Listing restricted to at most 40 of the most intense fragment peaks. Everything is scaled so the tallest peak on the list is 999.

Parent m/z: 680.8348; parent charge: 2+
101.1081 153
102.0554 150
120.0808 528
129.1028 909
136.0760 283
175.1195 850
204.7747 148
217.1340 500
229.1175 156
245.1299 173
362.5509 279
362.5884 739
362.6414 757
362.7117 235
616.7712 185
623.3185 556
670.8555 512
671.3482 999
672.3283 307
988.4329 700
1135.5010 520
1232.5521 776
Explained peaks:
175.1195 → y1
1232.5521 → y10
988.4329 → y8
623.3185 → b5
120.0808 → imm F
1135.5010 → y9
136.0760 → imm Y
616.7712 → y10(2+)
101.1081 → a1
102.0554 → imm E
Match: KPFSYDVGYER
Reliability: 99%
PTMs: none
Theoretical neutral mass: 1359.6459 Da
Intensity explained: 45%
Backbone bonds with an ion: 5 of 10
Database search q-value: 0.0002
Organism: Dictyostelium discoideum
Observed mass: 1359.655 Da

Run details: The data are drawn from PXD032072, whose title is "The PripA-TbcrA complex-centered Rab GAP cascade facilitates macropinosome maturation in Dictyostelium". Organism(s): Dictyostelium discoideum. Digested with trypsin. Note that the data were acquired on Q Exactive with HCD fragmentation.